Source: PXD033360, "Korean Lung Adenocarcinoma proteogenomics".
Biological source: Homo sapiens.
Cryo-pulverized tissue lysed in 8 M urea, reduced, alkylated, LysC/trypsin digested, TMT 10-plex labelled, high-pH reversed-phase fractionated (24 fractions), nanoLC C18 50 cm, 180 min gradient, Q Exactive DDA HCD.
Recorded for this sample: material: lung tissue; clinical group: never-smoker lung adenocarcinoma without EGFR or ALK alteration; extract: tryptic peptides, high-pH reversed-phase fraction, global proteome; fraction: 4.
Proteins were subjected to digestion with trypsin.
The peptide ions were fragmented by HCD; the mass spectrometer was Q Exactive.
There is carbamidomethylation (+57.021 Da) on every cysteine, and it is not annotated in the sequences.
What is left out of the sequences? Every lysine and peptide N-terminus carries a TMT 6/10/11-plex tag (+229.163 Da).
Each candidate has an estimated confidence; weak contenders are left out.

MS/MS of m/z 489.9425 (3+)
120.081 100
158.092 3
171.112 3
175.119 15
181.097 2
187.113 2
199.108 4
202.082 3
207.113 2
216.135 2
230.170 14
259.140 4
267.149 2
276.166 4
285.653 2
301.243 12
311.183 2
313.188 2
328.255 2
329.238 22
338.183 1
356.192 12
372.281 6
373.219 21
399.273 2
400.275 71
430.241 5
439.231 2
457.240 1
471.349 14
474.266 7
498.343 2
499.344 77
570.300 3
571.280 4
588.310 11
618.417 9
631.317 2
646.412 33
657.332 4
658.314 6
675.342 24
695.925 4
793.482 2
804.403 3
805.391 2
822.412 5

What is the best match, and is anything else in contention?
VAVFFSNTPTR
ID confidence: almost certain, 99%
Next best: none

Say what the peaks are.
120.081 (imm(F)), 158.092 (y(1)-17), 171.112 (internal-AV), 175.119 (y(1)), 181.097 (internal-TP-18), 187.113 (y(3)^2+), 199.108 (internal-TP), 202.082 (internal-SN), 230.170 (tag ion), 259.140 (y(2)-17), 276.166 (y(2)), 285.653 (y(5)-18^2+), 301.243 (a(1)), 329.238 (b(1)), 356.192 (y(3)-17), 372.281 (a(2)), 373.219 (y(3)), 400.275 (b(2)), 457.240 (y(4)-17), 471.349 (a(3)), 474.266 (y(4)), 499.344 (b(3)), 570.300 (y(10)^2+), 571.280 (y(5)-17), 588.310 (y(5)), 618.417 (a(4)), 646.412 (b(4)), 657.332 (y(6)-18), 658.314 (y(6)-17), 675.342 (y(6)), 793.482 (b(5)), 804.403 (y(7)-18), 822.412 (y(7))

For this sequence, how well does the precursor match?
The expected m/z is 489.9434, making the error -1.9 ppm.

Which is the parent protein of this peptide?
Collagen alpha-3(VI) chain (COL6A3, P12111), residues 2511 to 2521.